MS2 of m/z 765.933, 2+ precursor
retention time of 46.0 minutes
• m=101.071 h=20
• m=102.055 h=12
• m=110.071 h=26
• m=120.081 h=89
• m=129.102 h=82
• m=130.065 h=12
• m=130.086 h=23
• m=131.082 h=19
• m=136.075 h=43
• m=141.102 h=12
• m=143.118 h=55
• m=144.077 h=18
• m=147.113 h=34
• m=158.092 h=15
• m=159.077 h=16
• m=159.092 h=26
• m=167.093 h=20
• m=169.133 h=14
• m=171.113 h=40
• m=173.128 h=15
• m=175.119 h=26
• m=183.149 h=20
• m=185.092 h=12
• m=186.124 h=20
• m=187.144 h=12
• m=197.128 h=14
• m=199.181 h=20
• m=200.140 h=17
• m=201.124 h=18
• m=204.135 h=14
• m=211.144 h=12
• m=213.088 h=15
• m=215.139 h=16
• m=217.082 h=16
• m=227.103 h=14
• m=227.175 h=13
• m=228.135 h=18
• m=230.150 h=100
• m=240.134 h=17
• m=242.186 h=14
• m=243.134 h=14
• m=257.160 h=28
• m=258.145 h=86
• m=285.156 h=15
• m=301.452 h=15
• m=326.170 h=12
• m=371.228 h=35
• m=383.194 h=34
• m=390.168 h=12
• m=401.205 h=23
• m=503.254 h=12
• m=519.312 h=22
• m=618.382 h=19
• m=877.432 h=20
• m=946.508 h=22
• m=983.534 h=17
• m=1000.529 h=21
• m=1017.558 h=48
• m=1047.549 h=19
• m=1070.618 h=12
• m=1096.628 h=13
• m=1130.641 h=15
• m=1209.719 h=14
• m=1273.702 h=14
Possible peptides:
1. (cam)-TVLIM(ox)ELINNVAK - 40%
Annotated peaks: [(102.055, "imm E"), (129.102, "y1-H2O"), (130.086, "y1-NH3"), (131.082, "a1"), (147.113, "y1"), (159.077, "b1"), (200.140, "y2-H2O"), (201.124, "y2-NH3"), (230.150, "a2"), (240.134, "b2-H2O"), (258.145, "b2"), (285.156, "NVA internal"), (371.228, "b3"), (390.168, "IM(ox)E internal"), (503.254, "LIM(ox)E internal"), (1047.549, "y9"), (1096.628, "y10-CH4SO"), (1209.719, "y11-CH4SO"), (1273.702, "y11")]

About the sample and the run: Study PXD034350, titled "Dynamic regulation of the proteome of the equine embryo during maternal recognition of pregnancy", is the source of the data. The sample was obtained from Equus caballus. Sample details: material: embryo (conceptus). Protease for the digest: trypsin. MS/MS on Q Exactive HF, fragmentation by HCD.